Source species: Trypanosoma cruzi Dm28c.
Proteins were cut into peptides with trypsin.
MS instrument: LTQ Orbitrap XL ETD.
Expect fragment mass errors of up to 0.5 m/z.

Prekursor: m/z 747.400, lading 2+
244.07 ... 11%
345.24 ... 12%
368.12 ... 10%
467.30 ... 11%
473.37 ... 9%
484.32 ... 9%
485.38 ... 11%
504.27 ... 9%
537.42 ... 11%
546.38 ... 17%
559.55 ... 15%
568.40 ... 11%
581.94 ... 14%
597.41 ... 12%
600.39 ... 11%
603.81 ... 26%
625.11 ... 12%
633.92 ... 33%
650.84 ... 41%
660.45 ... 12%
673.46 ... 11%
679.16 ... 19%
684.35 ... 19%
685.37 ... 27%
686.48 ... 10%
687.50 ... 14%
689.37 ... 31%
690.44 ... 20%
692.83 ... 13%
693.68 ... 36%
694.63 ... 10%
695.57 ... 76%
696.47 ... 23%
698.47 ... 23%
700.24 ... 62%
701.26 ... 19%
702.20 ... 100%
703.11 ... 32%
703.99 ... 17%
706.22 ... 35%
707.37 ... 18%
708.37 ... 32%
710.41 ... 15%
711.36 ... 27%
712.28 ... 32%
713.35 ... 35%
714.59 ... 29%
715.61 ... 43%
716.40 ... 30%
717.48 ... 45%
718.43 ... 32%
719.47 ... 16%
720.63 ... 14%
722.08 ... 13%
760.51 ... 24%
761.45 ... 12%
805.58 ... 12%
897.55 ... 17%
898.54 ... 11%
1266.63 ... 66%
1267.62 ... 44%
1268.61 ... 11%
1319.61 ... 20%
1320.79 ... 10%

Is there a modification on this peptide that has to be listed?
No reportable modification.

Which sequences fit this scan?
ARPASNHATTQALR
How sure: 99%

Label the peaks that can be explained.
y6 = 689.37; y7 = 760.51; y8 = 897.55; y12 = 1266.63; y12^2+ = 633.92; y13^2+ = 712.28; b6 = 597.41; b8 = 805.58; b11^2+ = 568.40; b13 = 1319.61; b13^2+ = 660.45; a4 = 368.12; y7 isotope = 761.45; y8 isotope = 898.54; y12 isotope = 1267.62; b13 isotope = 1320.79

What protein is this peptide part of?
Putative mitochondrial processing peptidase, beta subunit (C3747_189g51, A0A2V2W0Q8), residues 12 to 25; the same sequence is also encoded elsewhere (other genes: 2).